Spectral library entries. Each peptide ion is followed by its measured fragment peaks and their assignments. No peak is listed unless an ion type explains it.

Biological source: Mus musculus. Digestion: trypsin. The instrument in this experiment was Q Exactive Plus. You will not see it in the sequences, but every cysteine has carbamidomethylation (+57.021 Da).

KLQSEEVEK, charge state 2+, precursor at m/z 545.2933
84.082	760	Imm-K-NH3
86.097	67	Imm-L/I
101.108	57	a1
102.055	185	Imm-E
129.103	999	y1-H2O
130.086	154	y1-NH3
147.113	346	y1
224.176	50	b2-H2O
242.186	47	b2
258.145	70	y2-H2O
276.155	53	y2
375.225	48	y3
474.185	46	internal-QSEE
720.332	69	y6
831.379	62	y7-NH3
848.400	161	y7
961.476	237	y8
Conf.: 0.99

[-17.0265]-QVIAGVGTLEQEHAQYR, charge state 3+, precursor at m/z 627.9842
136.075	674	Imm-Y
175.119	325	y1
183.113	104	a2
296.196	263	a3
324.191	999	b3
338.181	220	y2
395.229	573	b4
424.255	97	a5
452.248	609	b5
466.239	261	y3
537.277	432	y4
657.314	108	y5-NH3
666.321	356	y11++
674.336	548	y5
803.375	420	y6
914.411	77	y7-NH3
931.436	430	y7
1060.476	499	y8
1173.576	178	y9
Conf.: 0.99

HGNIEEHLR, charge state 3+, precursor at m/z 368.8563
84.045	289	Imm-E-H2O
86.097	819	Imm-L/I
102.055	462	Imm-E
110.072	999	Imm-H
175.119	602	y1
195.088	130	b2
213.135	76	y3++
288.203	249	y2
291.120	134	b3-H2O
309.130	223	b3
394.219	129	a4
422.217	157	b4
425.262	228	y3
551.253	82	b5
554.304	236	y4
665.336	87	y5-H2O
683.345	152	y5
Conf.: 0.99

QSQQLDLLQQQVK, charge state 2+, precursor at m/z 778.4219
129.102	374	y1-H2O
130.086	238	y1-NH3
147.113	348	y1
198.088	309	b2-H2O
199.071	87	b2-NH3
216.098	238	b2
242.149	88	internal-QL
246.181	116	y2
257.124	329	internal-QQ
326.146	195	b3-H2O
327.129	373	b3-NH3
344.157	344	b3
356.232	91	y3-H2O
357.212	226	y3-NH3
374.241	96	y3
454.203	100	b4-H2O
455.190	478	b4-NH3
484.284	209	y4-H2O
485.277	200	y4-NH3
502.301	337	y4
568.275	101	b5-NH3
613.335	176	y5-NH3
630.357	374	y5
682.319	187	b6-H2O
683.305	271	b6-NH3
743.441	522	y6
769.422	222	precursor-H2O++
795.401	194	b7-H2O
971.552	999	y8
1084.637	519	y9
1195.673	110	y10-NH3
1212.703	221	y10
Conf.: 0.99